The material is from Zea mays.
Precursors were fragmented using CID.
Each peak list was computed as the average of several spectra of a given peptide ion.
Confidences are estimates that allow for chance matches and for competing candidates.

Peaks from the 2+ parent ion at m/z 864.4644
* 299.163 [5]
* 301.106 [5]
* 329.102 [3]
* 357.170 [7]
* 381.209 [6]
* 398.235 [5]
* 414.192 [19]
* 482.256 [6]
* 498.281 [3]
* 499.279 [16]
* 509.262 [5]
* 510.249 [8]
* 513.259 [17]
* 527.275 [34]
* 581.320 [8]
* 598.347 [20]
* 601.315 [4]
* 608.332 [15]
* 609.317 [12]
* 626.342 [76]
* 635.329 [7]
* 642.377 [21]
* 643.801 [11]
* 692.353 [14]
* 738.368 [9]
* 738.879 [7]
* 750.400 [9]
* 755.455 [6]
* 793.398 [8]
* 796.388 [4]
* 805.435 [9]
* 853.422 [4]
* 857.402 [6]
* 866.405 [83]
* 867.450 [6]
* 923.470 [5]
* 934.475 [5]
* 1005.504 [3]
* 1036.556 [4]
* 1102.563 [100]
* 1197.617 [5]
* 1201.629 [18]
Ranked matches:
  LDQGLVPAELGPLDYK | 99%
Molecular formula: C79H126N18O25
Monoisotopic mass: 1726.9142 Da
Cleavages seen: 10 of 15
Residues whose order the peaks leave open: L1-D2, P12-K16
Ions assigned:
* 299.163 [5] internal QGL
* 301.106 [5] internal DQG
* 329.102 [3] none
* 357.170 [7] b(3)
* 381.209 [6] none
* 398.235 [5] internal QGLV
* 414.192 [19] b(4)
* 482.256 [6] none
* 498.281 [3] none
* 499.279 [16] a(5)
* 509.262 [5] b(5)-H2O
* 510.249 [8] b(5)-NH3
* 513.259 [17] none
* 527.275 [34] b(5)
* 581.320 [8] none
* 598.347 [20] a(6)
* 601.315 [4] y(11)++
* 608.332 [15] b(6)-H2O
* 609.317 [12] b(6)-NH3
* 626.342 [76] b(6)
* 635.329 [7] y(5)
* 642.377 [21] none
* 643.801 [11] none
* 692.353 [14] y(6)
* 738.368 [9] none
* 738.879 [7] none
* 750.400 [9] y(14)++
* 755.455 [6] none
* 793.398 [8] none
* 796.388 [4] none
* 805.435 [9] y(7)
* 853.422 [4] none
* 857.402 [6] none
* 866.405 [83] none
* 867.450 [6] none
* 923.470 [5] b(9)
* 934.475 [5] y(8)
* 1005.504 [3] y(9)
* 1036.556 [4] b(10)
* 1102.563 [100] y(10)
* 1197.617 [5] none
* 1201.629 [18] y(11)